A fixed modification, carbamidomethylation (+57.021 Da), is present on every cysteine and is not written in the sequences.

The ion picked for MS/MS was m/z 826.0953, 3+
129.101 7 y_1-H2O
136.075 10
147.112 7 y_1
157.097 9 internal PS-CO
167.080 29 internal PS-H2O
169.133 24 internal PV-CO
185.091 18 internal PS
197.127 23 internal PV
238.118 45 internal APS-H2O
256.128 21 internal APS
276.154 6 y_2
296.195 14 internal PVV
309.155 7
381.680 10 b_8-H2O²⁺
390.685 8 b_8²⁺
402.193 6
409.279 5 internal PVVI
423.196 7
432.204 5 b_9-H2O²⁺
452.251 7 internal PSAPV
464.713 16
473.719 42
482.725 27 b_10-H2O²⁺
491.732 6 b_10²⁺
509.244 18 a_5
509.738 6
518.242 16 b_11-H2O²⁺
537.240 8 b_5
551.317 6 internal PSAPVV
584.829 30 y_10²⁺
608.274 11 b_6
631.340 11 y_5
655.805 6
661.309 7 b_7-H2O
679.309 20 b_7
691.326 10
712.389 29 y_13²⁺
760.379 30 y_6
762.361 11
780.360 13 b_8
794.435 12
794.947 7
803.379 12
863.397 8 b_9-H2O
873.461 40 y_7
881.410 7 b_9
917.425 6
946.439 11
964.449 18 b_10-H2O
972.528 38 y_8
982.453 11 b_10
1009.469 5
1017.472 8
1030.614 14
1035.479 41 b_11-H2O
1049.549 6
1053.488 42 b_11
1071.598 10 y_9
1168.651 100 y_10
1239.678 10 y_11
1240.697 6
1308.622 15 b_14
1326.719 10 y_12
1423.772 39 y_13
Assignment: EAAHQAATTTAPSAPVVIEQQVEK (0.99)
Modifications: none
Formula: C106H174N30O38
Monoisotopic mass: 2475.2605 Da
Precursor mass error: +1.4 ppm
Matched intensity: 81%
Bond coverage: 17 of 23
Protein: CXXC-type zinc finger protein 1 (cfp-1, Q9XUE7)
Location: 76-99
Taxon: Caenorhabditis elegans
Order not fixed by the main ion series: E1-Q5, Q20-V22

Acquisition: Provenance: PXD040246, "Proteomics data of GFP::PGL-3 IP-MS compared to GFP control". Sampled organism(s): Caenorhabditis elegans. Sample details: material: embryos; treatment: heat stress (26 °C); extract: GFP-Trap immunoprecipitation. Protease: trypsin. The instrument in this experiment was Orbitrap Exploris 480; ions were fragmented by HCD.